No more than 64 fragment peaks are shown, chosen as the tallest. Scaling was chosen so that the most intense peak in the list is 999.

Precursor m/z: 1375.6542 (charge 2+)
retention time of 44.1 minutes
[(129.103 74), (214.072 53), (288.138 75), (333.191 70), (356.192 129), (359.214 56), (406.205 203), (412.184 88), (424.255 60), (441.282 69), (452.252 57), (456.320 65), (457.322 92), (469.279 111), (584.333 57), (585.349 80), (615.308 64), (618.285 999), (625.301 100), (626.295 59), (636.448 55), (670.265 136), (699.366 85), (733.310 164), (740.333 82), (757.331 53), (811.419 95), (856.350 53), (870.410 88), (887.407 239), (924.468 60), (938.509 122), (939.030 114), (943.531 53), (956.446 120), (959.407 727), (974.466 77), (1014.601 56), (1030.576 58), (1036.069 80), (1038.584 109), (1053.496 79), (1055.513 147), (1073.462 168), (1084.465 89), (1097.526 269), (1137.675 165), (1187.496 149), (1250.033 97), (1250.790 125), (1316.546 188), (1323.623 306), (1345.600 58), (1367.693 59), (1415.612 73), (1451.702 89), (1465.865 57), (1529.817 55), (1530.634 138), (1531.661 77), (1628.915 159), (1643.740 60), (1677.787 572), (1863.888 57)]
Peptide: IGANITEGMSVPEGAPEPIFDYEWK
P(correct): 99%
Modifications: none; Formula: C125H184N28O40S; Calculated monoisotopic mass: 2749.2945 Da; Precursor error: -0.2 ppm; Intensity explained: 33%; Cleavages seen: 12 of 24; Protein match: DoxX family protein (Celly_2322, F0RGF1); Neutral mass: 2749.294 Da; Order not fixed by the main ion series: I1-N4, T6-E7, G8-S10, P12-E13, G14-A15, P16-E17, P18-I19, Y22-E23, W24-K25
Peak identities:
- 129.103: y(1)-H2O
- 333.191: y(2)
- 356.192: b(4)
- 441.282: a(5)
- 452.252: b(5)-NH3
- 469.279: b(5)
- 625.301: y(4)
- 699.366: b(7)
- 740.333: y(5)
- 870.410: b(9)-NH3
- 887.407: y(6)
- 956.446: b(10)-H2O
- 974.466: b(10)
- 1055.513: b(11)-H2O
- 1097.526: y(8)
- 1323.623: y(10)
- 1451.702: y(12)
- 1677.787: y(14)
- 1863.888: b(19)
Another precursor seems to contribute: VMGVLDPVKVVITNYPEGQEEWLDVENNPEDPDSGSR, charge 3, m/z 1376.32; its peaks: b(3) 288.138, y(4) 406.205, y(6) 618.285, y(7) 733.310, y(9) 959.407, b(11) 1137.675, y(11) 1187.496, y(12) 1316.546, y(13) 1415.612, y(14) 1530.634, b(15) 1628.915

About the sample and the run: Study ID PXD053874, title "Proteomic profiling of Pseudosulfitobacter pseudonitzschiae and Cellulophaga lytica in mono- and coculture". Species in the dataset: Cellulophaga lytica and Pseudosulfitobacter pseudonitzschiae. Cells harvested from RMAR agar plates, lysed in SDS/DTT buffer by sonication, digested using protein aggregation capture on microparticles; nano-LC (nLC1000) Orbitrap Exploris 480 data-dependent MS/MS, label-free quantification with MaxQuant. Experimental condition: material: cells from agar colonies; medium: RMAR agar (1.2% agar). Proteins were subjected to digestion with trypsin. Spectra from Orbitrap Exploris 480, fragmentation method HCD.